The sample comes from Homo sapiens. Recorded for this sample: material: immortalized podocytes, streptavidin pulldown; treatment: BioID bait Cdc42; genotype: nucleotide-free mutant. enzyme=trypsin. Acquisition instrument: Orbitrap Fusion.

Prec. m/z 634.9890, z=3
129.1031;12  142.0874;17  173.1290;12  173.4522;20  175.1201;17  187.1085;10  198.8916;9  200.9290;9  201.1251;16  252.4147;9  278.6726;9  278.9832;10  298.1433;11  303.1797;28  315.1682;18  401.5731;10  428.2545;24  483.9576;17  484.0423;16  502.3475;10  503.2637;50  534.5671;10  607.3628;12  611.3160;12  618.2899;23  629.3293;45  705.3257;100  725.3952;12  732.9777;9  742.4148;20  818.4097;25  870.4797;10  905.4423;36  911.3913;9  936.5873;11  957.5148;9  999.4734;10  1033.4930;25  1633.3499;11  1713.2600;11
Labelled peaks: 705.3257 (y6), 503.2637 (y4), 629.3293 (b5), 905.4423 (y8), 303.1797 (y2), 1033.4930 (y9), 818.4097 (y7), 428.2545 (b3), 618.2899 (y5), 742.4148 (b6), 315.1682 (b2), 175.1201 (y1), 201.1251 (internal IS), 173.1290 (internal IS-CO), 725.3952 (b6-NH3), 611.3160 (b5-H2O), 298.1433 (b2-NH3), 870.4797 (b7)
Match: K(cm)QISNLQQSISDAEQR
Match confidence: 75%
Precursor neutral mass: 1901.945 Da